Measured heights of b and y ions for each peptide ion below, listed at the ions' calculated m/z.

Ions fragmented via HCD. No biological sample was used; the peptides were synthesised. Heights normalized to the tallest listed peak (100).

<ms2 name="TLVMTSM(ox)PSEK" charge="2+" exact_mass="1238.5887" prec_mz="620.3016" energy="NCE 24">
<mz>147.113 215.139 276.155 314.207 363.187 398.181 445.248 460.240 463.702 513.236 546.296 569.778 607.276 633.328 694.308 780.363 795.355 926.396 1025.464 1093.490 1138.548</mz>
<y>1.6 100.0 0.8 47.8 0.6 1.6 6.4 18.8 4.8 26.2 3.3 2.3 6.0 0.9 22.2 2.0 58.6 85.2 72.5 0.5 0.5</y>
<assignment>"y1" "b2" "y2" "b3" "y3" "y7++" "b4" "y4" "y8++" "y9++" "b5" "y10++" "y5" "b6" "y6" "b7" "y7" "y8" "y9" "b10" "y10"</assignment>
</ms2>

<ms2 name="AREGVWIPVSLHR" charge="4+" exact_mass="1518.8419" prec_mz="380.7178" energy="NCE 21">
<mz>175.119 207.608 228.146 236.810 256.651 257.143 274.505 306.185 312.178 336.531 350.182 354.711 357.188 406.724 411.253 414.210 425.262 504.293 504.785 512.294 513.278 611.362 699.357 708.415 812.441</mz>
<y>3.6 0.7 0.7 10.3 0.6 0.8 1.4 1.6 2.2 2.8 8.5 100.0 1.0 2.2 8.1 8.5 2.9 1.6 1.0 34.3 26.6 11.7 42.1 13.4 2.7</y>
<assignment>"y1" "b4++" "b2" "y6+++" "y4++" "b5++" "y7+++" "y5++" "y2" "y8+++" "b6++" "y6++" "b3" "b7++" "y7++" "b4" "y3" "y8++" "b9++" "y4" "b5" "y5" "b6" "y6" "b7"</assignment>
</ms2>

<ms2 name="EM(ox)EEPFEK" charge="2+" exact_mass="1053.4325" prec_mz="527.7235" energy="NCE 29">
<mz>147.113 260.642 276.155 277.085 406.128 423.224 463.202 520.277 535.170 649.319 778.362 925.397</mz>
<y>15.9 1.5 15.2 6.2 2.3 8.7 4.6 100.0 0.5 12.0 44.3 1.2</y>
<assignment>"y1" "y4++" "y2" "b2" "b3" "y3" "y7++" "y4" "b4" "y5" "y6" "y7"</assignment>
</ms2>

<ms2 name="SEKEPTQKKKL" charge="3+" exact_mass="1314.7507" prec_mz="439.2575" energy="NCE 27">
<mz>132.102 217.082 260.197 421.777 474.219 486.298 516.387 550.345 592.835 614.867 842.546</mz>
<y>8.6 26.4 8.5 42.9 21.9 18.4 10.9 100.0 17.3 12.2 23.8</y>
<assignment>"y1" "b2" "y2" "y7++" "b4" "y8++" "y4" "y9++" "b10++" "y10++" "y7"</assignment>
</ms2>

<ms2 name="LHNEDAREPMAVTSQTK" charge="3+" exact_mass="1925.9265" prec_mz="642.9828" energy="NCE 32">
<mz>147.113 248.160 251.150 365.193 376.219 418.704 463.251 481.752 483.225 494.236 531.752 564.299 597.272 609.263 632.791 659.843 663.367 682.325 717.356 732.849 734.404 781.878 838.899 865.445 907.429 962.498 965.444 1091.540</mz>
<y>14.6 20.6 81.9 6.8 3.3 1.4 7.9 1.1 3.1 2.3 1.7 11.3 4.8 13.9 12.0 51.0 5.3 7.9 10.3 3.2 6.2 15.8 100.0 1.5 5.2 5.9 2.4 1.9</y>
<assignment>"y1" "y2" "b2" "b3" "y3" "b7++" "y4" "y9++" "b8++" "b4" "b9++" "y5" "b10++" "b5" "b11++" "y12++" "y6" "b12++" "y13++" "b13++" "y7" "y14++" "y15++" "y8" "y16++" "y9" "b8" "y10"</assignment>
</ms2>

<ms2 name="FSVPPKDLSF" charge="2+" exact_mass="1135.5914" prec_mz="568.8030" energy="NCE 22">
<mz>166.086 235.108 253.118 334.176 402.219 431.229 451.753 486.263 495.269 706.377 803.430 884.488 902.498 971.520 989.530</mz>
<y>19.9 12.7 9.8 6.2 36.1 1.6 12.8 5.4 0.8 8.8 100.0 11.5 7.6 15.6 2.2</y>
<assignment>"y1" "b2" "y2" "b3" "y7++" "b4" "y8++" "b9++" "y9++" "y6" "y7" "b8" "y8" "b9" "y9"</assignment>
</ms2>